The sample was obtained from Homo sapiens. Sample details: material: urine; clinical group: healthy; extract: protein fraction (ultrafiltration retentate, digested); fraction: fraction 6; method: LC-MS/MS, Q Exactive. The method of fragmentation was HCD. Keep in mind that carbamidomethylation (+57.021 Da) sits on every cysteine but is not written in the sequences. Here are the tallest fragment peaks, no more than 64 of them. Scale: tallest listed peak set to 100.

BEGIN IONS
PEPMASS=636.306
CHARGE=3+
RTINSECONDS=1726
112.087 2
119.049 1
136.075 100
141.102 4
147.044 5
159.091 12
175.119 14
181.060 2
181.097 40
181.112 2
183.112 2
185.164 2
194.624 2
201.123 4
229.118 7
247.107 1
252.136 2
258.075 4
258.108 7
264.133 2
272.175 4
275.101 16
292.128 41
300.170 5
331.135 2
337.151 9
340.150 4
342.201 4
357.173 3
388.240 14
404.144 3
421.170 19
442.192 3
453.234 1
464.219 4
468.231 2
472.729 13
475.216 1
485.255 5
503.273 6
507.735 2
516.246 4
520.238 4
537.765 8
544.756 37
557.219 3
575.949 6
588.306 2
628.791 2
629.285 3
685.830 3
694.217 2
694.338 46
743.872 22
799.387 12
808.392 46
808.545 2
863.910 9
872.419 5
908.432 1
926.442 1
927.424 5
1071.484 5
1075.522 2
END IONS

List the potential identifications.
YQEVLWGSPAASDDGRR (confident, 99%)

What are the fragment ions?
112.09 is imm(R-NH3); 136.08 is imm(Y); 159.09 is imm(W); 175.12 is y1; 194.62 is y3++; 201.12 is internal-EV-CO; 229.12 is internal-EV; 252.14 is y4++; 258.11 is internal-QE; 264.13 is a2; 272.18 is internal-LW-CO; 275.10 is b2-NH3; 292.13 is b2; 300.17 is internal-LW; 342.20 is internal-EVL; 357.17 is internal-QEV; 388.24 is y3; 404.14 is b3-NH3; 421.17 is b3; 442.19 is internal-PAASD; 464.22 is y9-NH3++; 472.73 is y9++; 485.26 is y4-H2O; 507.74 is y10-NH3++; 516.25 is y10++; 520.24 is b4; 544.76 is y11++; 557.22 is internal-PAASDD; 628.79 is y12-H2O++; 629.29 is y12-NH3++; 685.83 is y13-NH3++; 694.34 is y13++; 743.87 is y14++; 799.39 is y15-H2O++; 808.39 is y15++; 863.91 is y16-NH3++; 872.42 is y16++; 926.44 is y9-H2O; 927.42 is y9-NH3; 1071.48 is y11-NH3

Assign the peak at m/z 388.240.
At m/z 388.240 the ion is y3, which denotes the last 3 residues (GRR), charge 1+.